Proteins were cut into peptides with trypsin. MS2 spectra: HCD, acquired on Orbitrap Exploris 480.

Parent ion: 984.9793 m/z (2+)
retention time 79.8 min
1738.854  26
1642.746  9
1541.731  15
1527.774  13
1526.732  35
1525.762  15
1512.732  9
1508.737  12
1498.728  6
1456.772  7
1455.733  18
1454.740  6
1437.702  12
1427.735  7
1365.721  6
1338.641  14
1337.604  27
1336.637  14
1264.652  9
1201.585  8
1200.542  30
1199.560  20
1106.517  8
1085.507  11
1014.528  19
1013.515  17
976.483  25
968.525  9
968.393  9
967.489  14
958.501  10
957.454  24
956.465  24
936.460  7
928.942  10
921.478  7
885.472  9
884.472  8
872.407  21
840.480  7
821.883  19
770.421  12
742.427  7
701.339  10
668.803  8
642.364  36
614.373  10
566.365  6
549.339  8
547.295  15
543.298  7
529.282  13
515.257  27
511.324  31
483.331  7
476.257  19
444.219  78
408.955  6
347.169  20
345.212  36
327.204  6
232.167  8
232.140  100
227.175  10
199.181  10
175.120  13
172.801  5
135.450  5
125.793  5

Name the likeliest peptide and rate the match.
#1 ILTTGFHNEGPTWAPN(+0.98)GR (high, 99%)

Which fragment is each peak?
y2 = 232.140, y4 = 444.219, y5 = 515.257, prec-NH3++ = 976.483, y9 = 956.465, y11 = 1199.560, y3 = 347.169, b9 = 1013.515, b14 = 1525.762, y1 = 175.120, b7 = 770.421, b13-NH3 = 1437.702, b14-NH3 = 1508.737, y10 = 1085.507, a2 = 199.181, b2 = 227.175, y6 = 701.339, b8 = 884.472, y12++ = 668.803, a7 = 742.427

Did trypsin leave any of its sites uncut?
There are none.